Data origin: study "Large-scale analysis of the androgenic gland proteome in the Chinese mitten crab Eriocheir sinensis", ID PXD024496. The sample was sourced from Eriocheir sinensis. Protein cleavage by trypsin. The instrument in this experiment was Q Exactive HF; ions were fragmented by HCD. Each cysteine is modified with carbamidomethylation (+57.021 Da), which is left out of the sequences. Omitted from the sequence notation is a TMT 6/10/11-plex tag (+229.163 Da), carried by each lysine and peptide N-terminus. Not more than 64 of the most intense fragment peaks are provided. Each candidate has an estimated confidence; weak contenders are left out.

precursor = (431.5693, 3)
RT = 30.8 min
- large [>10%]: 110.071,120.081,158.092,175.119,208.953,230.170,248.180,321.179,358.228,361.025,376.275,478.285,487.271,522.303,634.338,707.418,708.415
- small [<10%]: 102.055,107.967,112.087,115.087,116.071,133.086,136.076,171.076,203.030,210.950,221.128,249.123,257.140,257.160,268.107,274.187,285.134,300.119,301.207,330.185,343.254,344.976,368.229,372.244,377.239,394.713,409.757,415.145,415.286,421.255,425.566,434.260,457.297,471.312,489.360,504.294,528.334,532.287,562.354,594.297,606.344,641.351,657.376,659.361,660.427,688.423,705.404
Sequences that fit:
1) AADFHTFVR [0.99]
Modifications: only the fixed ones
Theoretical neutral mass: 1291.6876 Da
Explained intensity: 62%
Cleavages seen: 8 of 8
Protein match: Epoxide hydrolase (JHEH, A0A7D5LYE8)
Residues: 442-450
Measured neutral mass: 1291.686 Da
Stretches of unproven order: none
Fragment assignments:
175.119 → y1 +R
274.187 → y2 +V
421.255 → y3 +F
522.303 → y4 +T
659.361 → y5 +H
330.185 → y5²⁺
301.207 → b1 +A
372.244 → b2 +A
487.271 → b3 +D
634.338 → b4 +F
158.092 → y1-NH3
257.160 → y2-NH3
504.294 → y4-H2O
641.351 → y5-H2O
321.179 → y5-H2O²⁺
394.713 → y6-H2O²⁺
606.344 → a4
425.566 → precursor-H2O³⁺
221.128 → internal-TF-CO
249.123 → internal-TF
257.140 → internal-FH-CO
285.134 → internal-FH
110.071 → imm. H
112.087 → imm. R-NH3
120.081 → imm. F
230.170 → tag ion